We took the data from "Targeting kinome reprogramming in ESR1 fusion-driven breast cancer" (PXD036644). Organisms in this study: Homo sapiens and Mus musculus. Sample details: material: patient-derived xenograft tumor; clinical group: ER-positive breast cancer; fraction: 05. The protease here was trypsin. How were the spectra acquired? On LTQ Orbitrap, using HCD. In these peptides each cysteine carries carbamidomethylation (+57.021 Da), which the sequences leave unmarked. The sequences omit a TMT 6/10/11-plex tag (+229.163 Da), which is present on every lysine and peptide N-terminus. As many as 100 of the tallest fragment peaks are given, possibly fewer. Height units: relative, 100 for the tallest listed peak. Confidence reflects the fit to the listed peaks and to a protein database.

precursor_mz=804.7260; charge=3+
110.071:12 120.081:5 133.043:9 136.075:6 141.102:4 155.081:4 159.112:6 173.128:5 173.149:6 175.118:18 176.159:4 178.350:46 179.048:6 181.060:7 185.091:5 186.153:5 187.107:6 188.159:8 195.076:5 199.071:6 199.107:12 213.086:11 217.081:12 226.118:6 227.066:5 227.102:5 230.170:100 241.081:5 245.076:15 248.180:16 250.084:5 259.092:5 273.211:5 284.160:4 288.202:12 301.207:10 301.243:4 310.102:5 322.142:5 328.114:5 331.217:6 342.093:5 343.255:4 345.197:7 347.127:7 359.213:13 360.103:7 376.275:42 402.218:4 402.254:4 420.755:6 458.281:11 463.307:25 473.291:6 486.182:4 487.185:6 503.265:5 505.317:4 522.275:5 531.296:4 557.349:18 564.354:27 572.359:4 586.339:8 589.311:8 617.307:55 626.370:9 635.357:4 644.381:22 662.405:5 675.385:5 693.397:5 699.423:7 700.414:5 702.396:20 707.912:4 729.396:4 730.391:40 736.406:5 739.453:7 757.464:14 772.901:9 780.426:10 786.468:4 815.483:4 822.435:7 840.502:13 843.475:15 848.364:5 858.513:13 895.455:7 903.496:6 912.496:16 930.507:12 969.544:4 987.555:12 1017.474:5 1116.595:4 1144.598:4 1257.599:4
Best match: DGTNLLSVDEDEDSETSK - 0.99
Mods: only the fixed ones
Error: -1.3 ppm
Cleavages seen: 14 of 17
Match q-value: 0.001
Neutral mass: 2411.156 Da
Residues whose order the peaks leave open: V8-D9, E10-E12
Fragment annotation: 230.170 = intact tag, 617.307 = b4, 376.275 = y1, 730.391 = b5, 564.354 = y3, 463.307 = y2, 702.396 = a5, 912.496 = b7-H2O, 843.475 = b6, 930.507 = b7, 780.426 = y5, 589.311 = a4, 360.103 = internal-DED, 895.455 = y6, 345.197 = b1, 503.265 = b3, 675.385 = y4-H2O, 342.093 = internal-DED-H2O, 693.397 = y4, 1144.598 = b9, 402.218 = b2, 815.483 = a6